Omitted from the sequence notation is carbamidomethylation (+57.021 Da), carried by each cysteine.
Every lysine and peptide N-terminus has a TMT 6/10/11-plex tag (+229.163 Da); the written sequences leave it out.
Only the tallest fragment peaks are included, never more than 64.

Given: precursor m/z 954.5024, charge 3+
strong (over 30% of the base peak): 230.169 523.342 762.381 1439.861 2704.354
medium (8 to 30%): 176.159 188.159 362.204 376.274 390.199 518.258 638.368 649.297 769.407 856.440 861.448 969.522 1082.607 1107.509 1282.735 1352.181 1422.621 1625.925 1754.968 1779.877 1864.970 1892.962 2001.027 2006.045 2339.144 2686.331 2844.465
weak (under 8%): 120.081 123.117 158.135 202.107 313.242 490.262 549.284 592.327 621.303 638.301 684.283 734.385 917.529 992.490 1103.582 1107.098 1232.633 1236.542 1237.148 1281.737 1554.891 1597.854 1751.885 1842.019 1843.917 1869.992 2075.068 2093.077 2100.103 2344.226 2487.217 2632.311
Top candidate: CQMLVMDEADKLLSMDFK
P(correct): 99%
Modifications: only the fixed ones
Formula: C116[13C]12H212N25[15N]3O36S4
Mass error: +1.3 ppm
Share of listed intensity explained: 76%
Organism: Nematostella vectensis
Precursor neutral mass: 2860.485 Da
Stretches of unproven order: none
Peak labels: 120.081 [imm. F] | 230.169 [intact tag] | 362.204 [a1] | 376.274 [y1] | 390.199 [b1] | 490.262 [a2] | 518.258 [b2] | 523.342 [y2] | 621.303 [a3] | 638.368 [y3] | 649.297 [b3] | 734.385 [a4] | 762.381 [b4] | 769.407 [y4] | 856.440 [y5] | 861.448 [b5] | 969.522 [y6] | 992.490 [b6] | 1082.607 [y7] | 1107.098 [y15++] | 1107.509 [b7] | 1422.621 [b10] | 1439.861 [y8] | 1554.891 [y9] | 1625.925 [y10] | 1751.885 [a11] | 1754.968 [y11] | 1779.877 [b11] | 1864.970 [a12] | 1869.992 [y12] | 1892.962 [b12] | 2001.027 [y13] | 2006.045 [b13] | 2075.068 [b14-H2O] | 2093.077 [b14] | 2100.103 [y14] | 2339.144 [b16] | 2344.226 [y16]

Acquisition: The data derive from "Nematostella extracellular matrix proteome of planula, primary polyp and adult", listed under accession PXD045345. The analysed material came from Nematostella vectensis. The sample: material: decellularized mesoglea (extracellular matrix). The protease used was trypsin. Spectrometer: Q Exactive.